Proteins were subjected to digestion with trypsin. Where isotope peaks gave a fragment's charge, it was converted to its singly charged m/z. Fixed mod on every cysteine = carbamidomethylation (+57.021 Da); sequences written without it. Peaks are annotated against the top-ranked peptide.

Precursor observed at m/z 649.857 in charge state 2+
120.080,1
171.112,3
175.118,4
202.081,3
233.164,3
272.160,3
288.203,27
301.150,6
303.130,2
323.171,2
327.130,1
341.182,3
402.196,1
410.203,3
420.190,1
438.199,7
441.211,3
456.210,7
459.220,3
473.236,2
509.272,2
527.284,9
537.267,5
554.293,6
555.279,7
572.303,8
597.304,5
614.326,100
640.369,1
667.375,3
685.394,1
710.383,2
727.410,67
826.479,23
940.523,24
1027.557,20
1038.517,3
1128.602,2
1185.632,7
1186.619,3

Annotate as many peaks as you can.
175.118 y1 +R | 288.203 y2 +L | 614.326 y5 +PND | 727.410 y6 +I | 826.479 y7 +V | 940.523 y8 +N | 1027.557 y9 +S | 1128.602 y10 +T | 1185.632 y11 +G | 171.112 b2 +LG | 272.160 b3 +T | 473.236 b5 +SN | 572.303 b6 +V | 685.394 b7 +I | 597.304 y5-NH3 | 710.383 y6-NH3 | 341.182 b4-H2O | 456.210 b5-NH3 | 554.293 b6-H2O | 555.279 b6-NH3 | 667.375 b7-H2O | 202.081 internal SN | 301.150 internal SNV | 303.130 internal TSN | 327.130 internal PND | 402.196 internal TSNV

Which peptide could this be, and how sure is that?
LGTSNVIPNDLR [0.99]

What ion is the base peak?
The peak at m/z 614.326 is y5: the last 5 residues (PNDLR), charge 1+.

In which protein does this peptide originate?
Nischarin-like (LOC113499447, A0A7E5W668, Trichoplusia ni), residues 193 to 204.